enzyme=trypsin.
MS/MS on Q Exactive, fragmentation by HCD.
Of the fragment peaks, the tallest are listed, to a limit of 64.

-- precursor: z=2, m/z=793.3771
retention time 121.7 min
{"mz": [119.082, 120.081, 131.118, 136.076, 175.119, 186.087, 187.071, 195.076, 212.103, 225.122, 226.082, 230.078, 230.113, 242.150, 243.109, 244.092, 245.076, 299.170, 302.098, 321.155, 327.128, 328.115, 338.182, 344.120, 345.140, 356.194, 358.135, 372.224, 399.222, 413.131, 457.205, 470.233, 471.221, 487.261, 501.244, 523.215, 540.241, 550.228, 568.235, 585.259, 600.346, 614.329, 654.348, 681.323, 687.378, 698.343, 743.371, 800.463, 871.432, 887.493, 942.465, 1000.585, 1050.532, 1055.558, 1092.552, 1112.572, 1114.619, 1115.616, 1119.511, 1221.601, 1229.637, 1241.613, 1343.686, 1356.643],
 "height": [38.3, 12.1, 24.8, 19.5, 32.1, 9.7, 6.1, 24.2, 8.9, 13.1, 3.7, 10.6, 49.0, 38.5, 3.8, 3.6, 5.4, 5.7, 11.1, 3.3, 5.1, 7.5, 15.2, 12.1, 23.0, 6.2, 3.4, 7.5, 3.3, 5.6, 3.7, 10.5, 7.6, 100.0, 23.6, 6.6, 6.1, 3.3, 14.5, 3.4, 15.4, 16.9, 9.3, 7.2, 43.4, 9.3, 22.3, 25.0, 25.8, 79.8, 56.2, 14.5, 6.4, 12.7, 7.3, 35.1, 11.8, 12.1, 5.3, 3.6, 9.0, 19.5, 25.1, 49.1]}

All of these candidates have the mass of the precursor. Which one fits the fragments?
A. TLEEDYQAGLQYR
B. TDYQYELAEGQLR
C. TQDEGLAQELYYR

The peptide is TQDEGLAQELYYR (C). Match counts for b and y ions: 2 for A, 1 for B and 13 for C.

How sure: 0.99
Interpreted peaks: [(136.076, "imm(Y)"), (175.119, "y1"), (212.103, "b2-18"), (230.113, "b2"), (302.098, "int. DEG"), (321.155, "y2-17"), (327.128, "b3-18"), (328.115, "b3-17"), (338.182, "y2"), (345.140, "b3"), (501.244, "y3"), (614.329, "y4"), (743.371, "y5"), (871.432, "y6"), (942.465, "y7"), (1055.558, "y8"), (1112.572, "y9"), (1241.613, "y10"), (1356.643, "y11")]
Probable second peptide in the scan: LQNDNISLSLPSQR/2 at m/z 792.92, with b2 242.150, b3 356.194, b4 471.221, y4 487.261, b5 585.259, y5 600.346, y6 687.378, b6 698.343, y7 800.463, y8 887.493, y10 1114.619, y12 1343.686